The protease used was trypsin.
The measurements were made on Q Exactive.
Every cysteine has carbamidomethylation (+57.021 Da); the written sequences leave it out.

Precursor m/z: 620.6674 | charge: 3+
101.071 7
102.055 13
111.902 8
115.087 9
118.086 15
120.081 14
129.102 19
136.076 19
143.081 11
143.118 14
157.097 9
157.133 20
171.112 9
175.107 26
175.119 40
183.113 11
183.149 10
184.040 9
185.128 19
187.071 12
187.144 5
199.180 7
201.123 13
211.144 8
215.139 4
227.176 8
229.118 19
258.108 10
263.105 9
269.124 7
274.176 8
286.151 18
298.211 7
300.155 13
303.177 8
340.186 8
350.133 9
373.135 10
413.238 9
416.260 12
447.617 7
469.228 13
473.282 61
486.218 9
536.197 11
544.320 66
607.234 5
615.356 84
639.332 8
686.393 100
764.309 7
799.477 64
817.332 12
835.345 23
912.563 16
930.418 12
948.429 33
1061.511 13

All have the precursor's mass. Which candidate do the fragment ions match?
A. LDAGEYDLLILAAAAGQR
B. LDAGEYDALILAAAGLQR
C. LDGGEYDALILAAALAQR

Best fit: B

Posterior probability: 99%
Fragment ions:
  175.119 y1 +R
  303.177 y2 +Q
  416.260 y3 +L
  473.282 y4 +G
  544.320 y5 +A
  615.356 y6 +A
  686.393 y7 +A
  799.477 y8 +L
  912.563 y9 +I
  229.118 b2 +LD
  300.155 b3 +A
  486.218 b5 +GE
  764.309 b7 +YD
  835.345 b8 +A
  948.429 b9 +L
  1061.511 b10 +I
  286.151 y2-NH3
  817.332 b8-H2O
  930.418 b9-H2O
  201.123 a2
  115.087 int(AA-CO)
  143.081 int(AA)
  143.118 int(GL-CO)
  157.133 int(AL-CO)
  171.112 int(GL)
  185.128 int(AL)
  187.071 int(DA)
  199.180 int(LI-CO)
  227.176 int(LI)
  258.108 int(AGE)
  298.211 int(ALI)
  350.133 int(GEY)
  373.135 int(DAGE)
  413.238 int(DALI)
  101.071 immonium Q
  102.055 immonium E
  136.076 immonium Y